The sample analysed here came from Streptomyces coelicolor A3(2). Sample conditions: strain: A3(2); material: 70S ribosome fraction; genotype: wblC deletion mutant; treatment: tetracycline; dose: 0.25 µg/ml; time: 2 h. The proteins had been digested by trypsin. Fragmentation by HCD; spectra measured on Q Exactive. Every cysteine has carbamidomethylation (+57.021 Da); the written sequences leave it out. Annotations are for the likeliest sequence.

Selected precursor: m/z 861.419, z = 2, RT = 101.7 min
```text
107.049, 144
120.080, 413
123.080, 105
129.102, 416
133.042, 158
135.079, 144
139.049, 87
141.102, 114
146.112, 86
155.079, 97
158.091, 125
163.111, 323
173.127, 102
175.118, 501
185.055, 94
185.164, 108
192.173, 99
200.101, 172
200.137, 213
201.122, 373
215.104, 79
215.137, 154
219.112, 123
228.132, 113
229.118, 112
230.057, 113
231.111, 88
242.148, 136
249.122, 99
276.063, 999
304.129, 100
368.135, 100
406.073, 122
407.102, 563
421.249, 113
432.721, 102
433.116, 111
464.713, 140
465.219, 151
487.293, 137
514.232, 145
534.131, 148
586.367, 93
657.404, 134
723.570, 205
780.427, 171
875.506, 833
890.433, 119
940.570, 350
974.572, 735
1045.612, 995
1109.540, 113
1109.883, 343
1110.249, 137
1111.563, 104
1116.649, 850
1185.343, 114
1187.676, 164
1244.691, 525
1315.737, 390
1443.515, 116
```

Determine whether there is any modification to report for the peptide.
None to report.

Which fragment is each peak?
- 276.063: b2
- 1045.612: y11
- 1116.649: y12
- 875.506: y9
- 974.572: y10
- 407.102: b3
- 1244.691: y14
- 175.118: y1
- 120.080: immonium F
- 1315.737: y15
- 200.101: int(AGA)
- 1187.676: y13
- 133.042: a1
- 487.293: y5
- 242.148: int(AAV)
- 657.404: y7
- 158.091: y1-NH3
- 219.112: int(FA)
- 586.367: y6

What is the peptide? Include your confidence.
CDMAGAAAVFAAVVAAAR
Conf.: 99%
Runners-up: none

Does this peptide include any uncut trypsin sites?
No.

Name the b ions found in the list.
b2 and b3.

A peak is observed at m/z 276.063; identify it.
The annotation at m/z 276.063 is b2, which stands for the first 2 residues (CD), charge 1+.